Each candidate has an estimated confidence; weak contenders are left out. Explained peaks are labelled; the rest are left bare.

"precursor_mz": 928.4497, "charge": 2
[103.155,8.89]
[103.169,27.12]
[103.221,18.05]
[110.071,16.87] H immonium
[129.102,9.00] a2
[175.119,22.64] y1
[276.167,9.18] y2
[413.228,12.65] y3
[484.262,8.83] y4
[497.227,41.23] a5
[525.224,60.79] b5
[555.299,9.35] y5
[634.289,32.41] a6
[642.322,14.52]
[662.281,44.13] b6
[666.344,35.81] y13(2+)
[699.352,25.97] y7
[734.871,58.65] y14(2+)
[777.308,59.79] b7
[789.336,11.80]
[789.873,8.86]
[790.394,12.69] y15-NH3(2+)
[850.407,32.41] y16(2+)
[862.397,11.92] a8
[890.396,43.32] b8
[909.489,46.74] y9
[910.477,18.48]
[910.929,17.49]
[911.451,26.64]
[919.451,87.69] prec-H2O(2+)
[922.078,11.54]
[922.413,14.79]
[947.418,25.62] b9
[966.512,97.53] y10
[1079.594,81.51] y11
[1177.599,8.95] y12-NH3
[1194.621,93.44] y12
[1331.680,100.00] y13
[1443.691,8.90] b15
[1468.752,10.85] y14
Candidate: GVCQHHDLGPLGSAAHTR
How sure: 0.99
PTMs: none; Backbone bonds with an ion: 13 of 17; Neutral mass: 1854.885 Da; Order not fixed by the main ion series: G1-V2, C3-Q4, P10-L11, G12-S13

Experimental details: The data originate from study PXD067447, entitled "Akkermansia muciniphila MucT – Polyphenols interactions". Sample organism: Akkermansia muciniphila ATCC BAA-835. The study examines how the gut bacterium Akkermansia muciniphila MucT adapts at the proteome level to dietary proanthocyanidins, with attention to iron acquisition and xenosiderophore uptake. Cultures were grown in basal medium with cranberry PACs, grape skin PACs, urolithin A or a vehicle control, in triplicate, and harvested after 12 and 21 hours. The peptides come from proteins digested with trypsin. Fragmentation was carried out by HCD, with Orbitrap Exploris 480 as the instrument.